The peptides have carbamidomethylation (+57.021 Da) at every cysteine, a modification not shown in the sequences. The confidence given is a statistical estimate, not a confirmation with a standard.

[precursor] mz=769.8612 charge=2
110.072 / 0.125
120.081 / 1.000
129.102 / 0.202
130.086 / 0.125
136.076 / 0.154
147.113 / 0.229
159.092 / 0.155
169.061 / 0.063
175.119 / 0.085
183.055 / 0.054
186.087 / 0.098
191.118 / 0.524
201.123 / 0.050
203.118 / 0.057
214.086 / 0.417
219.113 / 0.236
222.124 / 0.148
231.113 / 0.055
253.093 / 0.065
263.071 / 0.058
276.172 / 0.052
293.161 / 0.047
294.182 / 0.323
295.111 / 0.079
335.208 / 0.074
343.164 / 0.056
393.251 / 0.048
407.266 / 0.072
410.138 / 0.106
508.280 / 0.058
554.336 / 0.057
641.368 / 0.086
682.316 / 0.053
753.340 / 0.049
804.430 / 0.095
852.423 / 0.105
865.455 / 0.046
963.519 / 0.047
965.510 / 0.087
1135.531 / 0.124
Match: AFGQSDEYSFIFK
Posterior probability: 0.99
Molecular formula: C73H99N15O22
Calculated mass: 1537.7089 Da
Precursor mass error: -0.7 ppm
Share of listed intensity explained: 61%
Cleavages seen: 8 of 12
Identified fragments: 120.081 imm. F; 129.102 y1-H2O; 130.086 y1-NH3; 136.076 imm. Y; 147.113 y1; 186.087 GQ internal; 191.118 a2; 219.113 b2; 276.172 y2-H2O; 294.182 y2; 407.266 y3; 554.336 y4; 641.368 y5; 804.430 y6; 1135.531 y9

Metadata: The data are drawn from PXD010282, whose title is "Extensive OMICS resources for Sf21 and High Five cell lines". Organisms in this study: Spodoptera frugiperda and Trichoplusia ni. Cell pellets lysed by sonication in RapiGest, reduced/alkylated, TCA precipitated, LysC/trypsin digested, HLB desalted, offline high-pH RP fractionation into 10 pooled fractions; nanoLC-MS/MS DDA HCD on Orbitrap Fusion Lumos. Conditions of this sample: strain: Sf21; material: cells; extract: tryptic peptides, high pH reversed-phase prefractionated; method: MaxQuant Andromeda peak list, HCD FTMS. For digestion, trypsin was used. Charge deconvolution was applied to those fragments whose charge was readable.